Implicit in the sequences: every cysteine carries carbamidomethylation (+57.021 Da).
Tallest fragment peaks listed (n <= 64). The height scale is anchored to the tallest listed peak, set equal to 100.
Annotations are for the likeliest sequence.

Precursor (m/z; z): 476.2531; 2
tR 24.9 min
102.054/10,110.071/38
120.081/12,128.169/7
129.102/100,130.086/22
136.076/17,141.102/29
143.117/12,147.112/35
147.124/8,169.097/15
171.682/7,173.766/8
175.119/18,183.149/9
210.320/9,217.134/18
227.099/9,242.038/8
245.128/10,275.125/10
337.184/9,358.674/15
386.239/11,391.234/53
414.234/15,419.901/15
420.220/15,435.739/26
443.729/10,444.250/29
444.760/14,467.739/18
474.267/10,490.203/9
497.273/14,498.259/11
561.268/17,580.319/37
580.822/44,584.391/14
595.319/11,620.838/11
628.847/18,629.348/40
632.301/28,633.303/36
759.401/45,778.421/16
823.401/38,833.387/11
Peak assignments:
147.11: y(1)
391.23: y(3)
823.40: y(7)
414.23: b(4)
561.27: b(5)
129.10: y(1)-H2O
130.09: y(1)-NH3
474.27: y(4)-CH4SO
759.40: y(7)-CH4SO
169.10: b(2)-NH3
497.27: b(5)-CH4SO
386.24: a(4)
444.25: precursor-CH4SO^2
467.74: precursor-NH3^2
102.05: immonium E
120.08: immonium F
Putative peptide: KGEVM[Oxidation]PFK
Reliability: 98%
Other candidates: none found
Precursor mass error: +2.2 ppm; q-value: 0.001; Organism: Zalophus californianus; Observed mass: 950.492 Da

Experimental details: Organism(s): Zalophus californianus. The sample: material: cerebrospinal fluid; setting: stranded animals in rehabilitation, collected post-mortem. Digestion: trypsin. The data come from Orbitrap Fusion Lumos.